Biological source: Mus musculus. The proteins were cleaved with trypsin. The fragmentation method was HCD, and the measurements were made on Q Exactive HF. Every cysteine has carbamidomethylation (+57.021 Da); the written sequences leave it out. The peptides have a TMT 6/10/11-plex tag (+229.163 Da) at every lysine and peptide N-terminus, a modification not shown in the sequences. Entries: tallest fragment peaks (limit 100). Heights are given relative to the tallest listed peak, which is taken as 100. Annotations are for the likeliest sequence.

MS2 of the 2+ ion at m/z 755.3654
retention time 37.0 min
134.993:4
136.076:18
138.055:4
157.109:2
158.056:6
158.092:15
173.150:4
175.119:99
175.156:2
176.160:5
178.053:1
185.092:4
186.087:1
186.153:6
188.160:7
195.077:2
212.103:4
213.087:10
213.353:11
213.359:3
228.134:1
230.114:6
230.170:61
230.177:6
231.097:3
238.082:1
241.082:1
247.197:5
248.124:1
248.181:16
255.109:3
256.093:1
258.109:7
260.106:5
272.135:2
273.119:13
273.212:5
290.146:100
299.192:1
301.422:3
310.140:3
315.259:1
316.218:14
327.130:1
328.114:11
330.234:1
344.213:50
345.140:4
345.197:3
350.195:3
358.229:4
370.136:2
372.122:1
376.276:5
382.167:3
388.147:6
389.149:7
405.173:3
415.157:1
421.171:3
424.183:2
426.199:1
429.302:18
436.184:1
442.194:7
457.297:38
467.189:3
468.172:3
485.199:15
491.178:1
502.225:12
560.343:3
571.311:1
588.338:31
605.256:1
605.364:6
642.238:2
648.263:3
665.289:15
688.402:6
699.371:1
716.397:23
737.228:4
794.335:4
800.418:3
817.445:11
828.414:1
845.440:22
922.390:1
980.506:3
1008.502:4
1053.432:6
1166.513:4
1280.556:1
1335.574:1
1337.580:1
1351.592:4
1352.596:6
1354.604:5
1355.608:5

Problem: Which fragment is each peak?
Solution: 175.119 (y1); 290.146 (y2); 405.173 (y3); 502.225 (y4); 665.289 (y5); 794.335 (y6); 922.390 (y7); 1053.432 (y8); 1166.513 (y9); 344.213 (b1); 457.297 (b2); 588.338 (b3); 716.397 (b4); 845.440 (b5); 1008.502 (b6); 157.109 (y1-H2O); 158.092 (y1-NH3); 272.135 (y2-H2O); 273.119 (y2-NH3); 388.147 (y3-NH3); 485.199 (y4-NH3); 648.263 (y5-NH3); 571.311 (b3-NH3); 699.371 (b4-NH3); 828.414 (b5-NH3); 316.218 (a1); 429.302 (a2); 560.343 (a3); 688.402 (a4); 817.445 (a5); 980.506 (a6); 185.092 (int PD-CO); 213.087 (int PD); 230.114 (int QE-CO); 258.109 (int QE); 260.106 (int MQ); 328.114 (int PDD); 389.149 (int MQE); 421.171 (int QEY); 491.178 (int YPDD); 136.076 (imm(Y)); 230.170 (intact tag)

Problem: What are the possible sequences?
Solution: NLMQEYPDDR [confident, 99%]

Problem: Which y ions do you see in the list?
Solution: y1, y2, y3, y4, y5, y6, y7, y8 and y9.